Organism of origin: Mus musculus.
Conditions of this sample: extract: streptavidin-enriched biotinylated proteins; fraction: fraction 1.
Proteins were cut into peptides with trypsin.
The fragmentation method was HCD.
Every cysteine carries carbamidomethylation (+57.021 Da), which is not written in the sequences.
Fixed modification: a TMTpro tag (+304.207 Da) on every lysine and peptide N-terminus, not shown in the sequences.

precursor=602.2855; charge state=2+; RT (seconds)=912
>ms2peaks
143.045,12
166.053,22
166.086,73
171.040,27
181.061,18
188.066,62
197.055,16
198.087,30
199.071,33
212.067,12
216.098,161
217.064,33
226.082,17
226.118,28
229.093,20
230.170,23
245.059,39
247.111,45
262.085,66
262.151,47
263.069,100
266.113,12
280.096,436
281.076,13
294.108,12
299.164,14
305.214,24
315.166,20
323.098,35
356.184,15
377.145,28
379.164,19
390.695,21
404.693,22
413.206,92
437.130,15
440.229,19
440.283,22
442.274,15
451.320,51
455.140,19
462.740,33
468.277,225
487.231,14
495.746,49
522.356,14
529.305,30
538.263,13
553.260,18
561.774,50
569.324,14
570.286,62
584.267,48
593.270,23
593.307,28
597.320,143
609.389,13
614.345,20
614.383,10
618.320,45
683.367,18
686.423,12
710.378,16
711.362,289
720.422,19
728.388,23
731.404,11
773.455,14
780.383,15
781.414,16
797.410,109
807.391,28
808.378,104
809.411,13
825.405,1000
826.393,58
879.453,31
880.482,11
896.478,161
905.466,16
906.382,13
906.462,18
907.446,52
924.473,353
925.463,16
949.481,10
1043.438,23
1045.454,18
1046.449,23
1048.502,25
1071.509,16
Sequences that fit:
  YENNVM[Oxidation]N (secure)
Mods: oxidation on M6 | Monoisotopic mass: 1202.5562 Da | Backbone bonds with an ion: 6 of 6 | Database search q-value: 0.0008 | Observed mass: 1202.556 Da | Residues whose order the peaks leave open: none
Interpreted peaks: 280.096 -> y2 | 379.164 -> y3 | 468.277 -> b1 | 597.320 -> b2 | 711.362 -> b3 | 825.405 -> b4 | 924.473 -> b5 | 1071.509 -> b6 | 216.098 -> y2-CH4SO | 262.085 -> y2-H2O | 263.069 -> y2-NH3 | 315.166 -> y3-CH4SO | 807.391 -> b4-H2O | 808.378 -> b4-NH3 | 906.462 -> b5-H2O | 907.446 -> b5-NH3 | 440.283 -> a1 | 569.324 -> a2 | 683.367 -> a3 | 797.410 -> a4 | 896.478 -> a5 | 570.286 -> p-CH4SO++ | 229.093 -> internal NN | 247.111 -> internal VM[Oxidation] | 305.214 -> intact tag